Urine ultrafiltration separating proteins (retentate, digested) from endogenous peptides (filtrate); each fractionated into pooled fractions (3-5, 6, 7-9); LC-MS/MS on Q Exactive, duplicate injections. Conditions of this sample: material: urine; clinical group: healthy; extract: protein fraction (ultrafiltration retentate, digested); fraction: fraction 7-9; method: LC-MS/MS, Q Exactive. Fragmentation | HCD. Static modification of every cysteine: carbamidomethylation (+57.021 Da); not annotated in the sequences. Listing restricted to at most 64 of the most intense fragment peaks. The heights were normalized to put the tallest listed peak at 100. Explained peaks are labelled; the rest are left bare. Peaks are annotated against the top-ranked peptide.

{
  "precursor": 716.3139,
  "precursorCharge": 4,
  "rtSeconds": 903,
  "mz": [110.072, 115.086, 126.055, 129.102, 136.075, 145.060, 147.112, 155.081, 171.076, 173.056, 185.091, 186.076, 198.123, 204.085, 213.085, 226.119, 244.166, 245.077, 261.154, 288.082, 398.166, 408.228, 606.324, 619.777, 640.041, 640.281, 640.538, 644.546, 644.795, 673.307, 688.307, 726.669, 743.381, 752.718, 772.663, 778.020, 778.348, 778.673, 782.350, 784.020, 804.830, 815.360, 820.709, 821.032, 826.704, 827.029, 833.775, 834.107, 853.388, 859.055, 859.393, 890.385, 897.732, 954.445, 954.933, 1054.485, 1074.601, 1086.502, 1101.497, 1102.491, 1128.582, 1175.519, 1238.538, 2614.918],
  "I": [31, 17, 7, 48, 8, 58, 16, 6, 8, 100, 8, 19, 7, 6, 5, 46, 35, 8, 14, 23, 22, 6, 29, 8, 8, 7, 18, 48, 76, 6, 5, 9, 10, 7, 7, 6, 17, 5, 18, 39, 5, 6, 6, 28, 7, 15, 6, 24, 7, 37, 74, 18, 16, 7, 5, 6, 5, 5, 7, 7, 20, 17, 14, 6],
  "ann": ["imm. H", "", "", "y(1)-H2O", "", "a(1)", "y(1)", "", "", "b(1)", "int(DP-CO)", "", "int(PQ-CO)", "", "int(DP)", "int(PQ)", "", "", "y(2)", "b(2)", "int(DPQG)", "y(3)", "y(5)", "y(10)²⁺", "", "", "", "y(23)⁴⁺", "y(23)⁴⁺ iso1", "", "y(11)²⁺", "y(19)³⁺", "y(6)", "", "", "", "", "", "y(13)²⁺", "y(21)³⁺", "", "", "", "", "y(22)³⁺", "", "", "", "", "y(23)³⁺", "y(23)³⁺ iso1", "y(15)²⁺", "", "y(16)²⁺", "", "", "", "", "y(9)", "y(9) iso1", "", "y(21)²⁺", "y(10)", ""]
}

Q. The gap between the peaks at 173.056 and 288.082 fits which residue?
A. That is a gap of 115.026, so it matches aspartate (D) (residue mass 115.027).

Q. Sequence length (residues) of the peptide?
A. A total of 25 residues.

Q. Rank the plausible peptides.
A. (carb)-EDPQGDAAQKTDTSHHDQDHPTFNK
How sure: 0.99
Alternative assignments: nothing close